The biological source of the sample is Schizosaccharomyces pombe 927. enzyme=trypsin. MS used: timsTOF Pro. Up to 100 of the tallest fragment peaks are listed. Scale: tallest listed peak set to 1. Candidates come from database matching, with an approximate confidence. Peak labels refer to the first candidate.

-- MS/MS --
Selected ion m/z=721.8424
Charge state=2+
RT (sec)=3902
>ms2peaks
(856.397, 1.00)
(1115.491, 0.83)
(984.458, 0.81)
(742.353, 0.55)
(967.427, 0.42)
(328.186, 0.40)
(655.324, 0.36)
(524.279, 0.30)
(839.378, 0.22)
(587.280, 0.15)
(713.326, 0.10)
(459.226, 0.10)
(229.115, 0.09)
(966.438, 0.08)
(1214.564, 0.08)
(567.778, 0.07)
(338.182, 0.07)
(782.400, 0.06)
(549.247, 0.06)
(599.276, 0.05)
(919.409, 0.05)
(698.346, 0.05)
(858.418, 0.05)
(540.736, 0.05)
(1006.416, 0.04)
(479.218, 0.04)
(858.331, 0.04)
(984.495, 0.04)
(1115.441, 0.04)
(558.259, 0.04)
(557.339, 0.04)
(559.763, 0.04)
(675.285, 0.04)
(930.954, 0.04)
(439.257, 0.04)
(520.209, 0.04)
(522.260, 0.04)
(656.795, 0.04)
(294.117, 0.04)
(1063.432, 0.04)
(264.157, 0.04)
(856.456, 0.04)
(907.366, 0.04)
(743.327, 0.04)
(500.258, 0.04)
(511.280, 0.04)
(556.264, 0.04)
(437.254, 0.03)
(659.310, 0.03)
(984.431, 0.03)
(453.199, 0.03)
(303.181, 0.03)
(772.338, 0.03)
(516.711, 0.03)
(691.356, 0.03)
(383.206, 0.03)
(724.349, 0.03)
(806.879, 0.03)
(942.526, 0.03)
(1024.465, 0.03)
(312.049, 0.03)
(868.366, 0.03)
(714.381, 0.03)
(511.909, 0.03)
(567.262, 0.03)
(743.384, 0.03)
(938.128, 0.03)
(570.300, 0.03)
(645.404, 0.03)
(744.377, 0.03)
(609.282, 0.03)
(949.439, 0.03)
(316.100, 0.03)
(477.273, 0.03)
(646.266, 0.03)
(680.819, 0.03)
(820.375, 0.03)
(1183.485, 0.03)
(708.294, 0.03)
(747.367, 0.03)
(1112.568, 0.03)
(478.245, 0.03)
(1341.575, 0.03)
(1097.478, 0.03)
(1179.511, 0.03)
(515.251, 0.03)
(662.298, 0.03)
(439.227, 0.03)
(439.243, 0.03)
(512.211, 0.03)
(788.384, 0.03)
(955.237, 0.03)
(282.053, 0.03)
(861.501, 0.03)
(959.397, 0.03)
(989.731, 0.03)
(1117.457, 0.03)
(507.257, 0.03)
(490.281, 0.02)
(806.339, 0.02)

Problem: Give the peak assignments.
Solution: 338.182 -> y_2 +YR, 437.254 -> y_3 +V, 524.279 -> y_4 +S, 655.324 -> y_5 +M, 742.353 -> y_6 +S, 856.397 -> y_7 +N, 984.458 -> y_8 +Q, 1115.491 -> y_9 +M, 558.259 -> y_9++, 1214.564 -> y_10 +V, 229.115 -> b_2 +LD, 328.186 -> b_3 +V, 459.226 -> b_4 +M, 587.280 -> b_5 +Q, 919.409 -> b_8 +NSM, 1006.416 -> b_9 +S, 507.257 -> y_4-NH3, 724.349 -> y_6-H2O, 839.378 -> y_7-NH3, 966.438 -> y_8-H2O, 967.427 -> y_8-NH3, 1097.478 -> y_9-H2O, 549.247 -> y_9-H2O++, 599.276 -> y_10-NH3++, 656.795 -> y_11-NH3++, 713.326 -> precursor-NH3++

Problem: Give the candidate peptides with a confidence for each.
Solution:
#1 LDVMQNSMSVYR (0.99)

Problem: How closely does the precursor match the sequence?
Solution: The theoretical m/z is 721.8420, which gives an error of +0.6 ppm.